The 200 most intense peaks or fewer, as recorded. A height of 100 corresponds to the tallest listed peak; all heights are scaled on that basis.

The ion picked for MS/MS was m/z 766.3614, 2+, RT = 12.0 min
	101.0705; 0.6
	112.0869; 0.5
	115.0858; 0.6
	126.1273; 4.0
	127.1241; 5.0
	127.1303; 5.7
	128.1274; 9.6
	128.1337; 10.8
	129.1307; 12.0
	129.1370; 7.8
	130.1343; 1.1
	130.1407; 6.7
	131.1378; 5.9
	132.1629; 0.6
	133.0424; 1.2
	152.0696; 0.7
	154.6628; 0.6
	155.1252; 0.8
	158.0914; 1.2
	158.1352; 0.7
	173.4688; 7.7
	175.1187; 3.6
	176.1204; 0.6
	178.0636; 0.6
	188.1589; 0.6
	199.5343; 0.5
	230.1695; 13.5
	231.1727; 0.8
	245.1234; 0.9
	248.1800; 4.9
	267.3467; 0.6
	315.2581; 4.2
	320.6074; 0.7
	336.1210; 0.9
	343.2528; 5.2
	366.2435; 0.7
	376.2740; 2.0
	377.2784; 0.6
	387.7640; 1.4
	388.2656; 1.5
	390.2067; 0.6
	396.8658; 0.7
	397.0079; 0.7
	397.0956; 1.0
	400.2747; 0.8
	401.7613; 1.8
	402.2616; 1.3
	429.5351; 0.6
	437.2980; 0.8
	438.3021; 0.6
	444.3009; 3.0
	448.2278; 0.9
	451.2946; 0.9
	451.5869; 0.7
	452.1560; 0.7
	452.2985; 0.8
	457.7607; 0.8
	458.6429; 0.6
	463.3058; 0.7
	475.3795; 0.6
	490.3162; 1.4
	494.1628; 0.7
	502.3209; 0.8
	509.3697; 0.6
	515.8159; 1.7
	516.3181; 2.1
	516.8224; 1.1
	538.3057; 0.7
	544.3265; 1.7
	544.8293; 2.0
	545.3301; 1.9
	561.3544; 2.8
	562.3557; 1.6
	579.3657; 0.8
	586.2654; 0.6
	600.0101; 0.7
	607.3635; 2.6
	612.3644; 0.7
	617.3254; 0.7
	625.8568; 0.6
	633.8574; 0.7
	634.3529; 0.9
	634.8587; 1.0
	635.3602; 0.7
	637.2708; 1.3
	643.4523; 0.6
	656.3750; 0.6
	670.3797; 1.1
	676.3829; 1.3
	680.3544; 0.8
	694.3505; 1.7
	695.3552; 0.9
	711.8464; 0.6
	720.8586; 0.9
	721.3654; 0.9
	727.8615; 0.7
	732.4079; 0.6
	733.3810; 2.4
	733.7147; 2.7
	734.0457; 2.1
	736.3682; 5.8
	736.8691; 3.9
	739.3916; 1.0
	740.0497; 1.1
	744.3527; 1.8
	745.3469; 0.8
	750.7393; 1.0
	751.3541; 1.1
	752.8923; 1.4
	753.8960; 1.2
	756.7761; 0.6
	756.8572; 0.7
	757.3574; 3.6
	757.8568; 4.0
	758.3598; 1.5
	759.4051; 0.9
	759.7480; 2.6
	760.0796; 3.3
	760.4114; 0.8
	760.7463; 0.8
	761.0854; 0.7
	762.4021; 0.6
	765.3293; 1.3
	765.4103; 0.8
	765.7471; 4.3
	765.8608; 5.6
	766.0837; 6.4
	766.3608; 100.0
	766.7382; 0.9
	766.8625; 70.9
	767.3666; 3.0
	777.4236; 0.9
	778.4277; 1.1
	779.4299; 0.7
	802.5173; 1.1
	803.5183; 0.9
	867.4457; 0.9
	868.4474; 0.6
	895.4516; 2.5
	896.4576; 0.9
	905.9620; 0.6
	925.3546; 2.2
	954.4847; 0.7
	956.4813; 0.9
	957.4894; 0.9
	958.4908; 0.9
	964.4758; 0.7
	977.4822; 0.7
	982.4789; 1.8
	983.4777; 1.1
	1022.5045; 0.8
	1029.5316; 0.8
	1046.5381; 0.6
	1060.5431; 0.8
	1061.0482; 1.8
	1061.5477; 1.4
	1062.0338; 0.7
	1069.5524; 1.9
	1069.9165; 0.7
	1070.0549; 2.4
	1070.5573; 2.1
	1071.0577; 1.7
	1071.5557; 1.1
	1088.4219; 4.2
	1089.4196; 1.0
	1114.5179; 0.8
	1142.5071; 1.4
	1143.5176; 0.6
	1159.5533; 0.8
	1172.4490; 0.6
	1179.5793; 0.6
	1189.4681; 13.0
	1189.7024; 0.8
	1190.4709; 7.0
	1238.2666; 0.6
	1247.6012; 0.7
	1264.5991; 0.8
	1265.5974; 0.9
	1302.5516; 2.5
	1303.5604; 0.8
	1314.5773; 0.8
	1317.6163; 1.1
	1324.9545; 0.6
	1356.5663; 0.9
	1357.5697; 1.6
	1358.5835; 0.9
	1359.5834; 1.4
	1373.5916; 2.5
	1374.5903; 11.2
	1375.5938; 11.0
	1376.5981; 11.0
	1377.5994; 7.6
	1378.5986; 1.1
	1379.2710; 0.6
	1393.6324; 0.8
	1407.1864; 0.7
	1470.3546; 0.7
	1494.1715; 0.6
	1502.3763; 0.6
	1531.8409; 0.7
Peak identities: 101.0705 (Q immonium); 112.0869 (R-NH3 immonium); 126.1273 (reporter ion); 127.1241 (reporter ion); 127.1303 (reporter ion); 128.1274 (reporter ion); 128.1337 (reporter ion); 129.1307 (reporter ion); 129.1370 (reporter ion); 130.1343 (reporter ion); 130.1407 (reporter ion); 131.1378 (reporter ion); 133.0424 (C(cam) immonium); 158.0914 (y1-NH3); 175.1187 (y1); 176.1204 (y1 iso1); 230.1695 (tag ion); 231.1727 (tag ion iso1); 245.1234 (y2-NH3); 315.2581 (a1); 343.2528 (b1); 390.2067 (y3); 444.3009 (b2); 452.1560 (int YC(+57.02)Q); 579.3657 (a3); 607.3635 (b3); 637.2708 (y5); 757.3574 (precursor-H2O 2+); 757.8568 (precursor-H2O 2+ iso1); 758.3598 (precursor-H2O 2+ iso2); 766.3608 (precursor 2+); 766.8625 (precursor 2+ iso1); 767.3666 (precursor 2+ iso2); 895.4516 (b5); 896.4576 (b5 iso1); 925.3546 (y7); 954.4847 (a6); 964.4758 (b6-H2O); 982.4789 (b6); 983.4777 (b6 iso1); 1088.4219 (y8); 1089.4196 (y8 iso1); 1114.5179 (a7); 1142.5071 (b7); 1143.5176 (b7 iso1); 1172.4490 (y9-NH3); 1189.4681 (y9); 1190.4709 (y9 iso1)
First choice: (+229.16)-ITYC(+57.02)QSC(+57.02)QSR
Estimated confidence: 0.99
Alternative assignments: none
Modifications: a TMT 6/10/11-plex tag on the N-terminus, carbamidomethylation on C4 and carbamidomethylation on C7; Calculated monoisotopic mass: 1530.7122 Da; Error: -2.6 ppm; Intensity explained: 59%; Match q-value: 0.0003; Source protein: DNA replication licensing factor MCM2 (CTHT_0063200, G0SEB9); Species: Chaetomium thermophilum; Measured neutral mass: 1530.708 Da; Residues the ladder does not order: C4-Q5, Q8-S9

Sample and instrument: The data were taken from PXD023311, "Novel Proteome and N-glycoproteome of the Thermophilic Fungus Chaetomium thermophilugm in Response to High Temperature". Species of origin: Thermochaetoides thermophila. Sample details: strain: CGMCC 3.17990; material: mycelium; medium: CCM medium; time: 3 days growth; temperature: 30, 50 and 55 °C mixed in one TMT set; fraction: 1. The proteins had been digested by trypsin. Instrument used: Q Exactive Plus. Fragmentation used: HCD.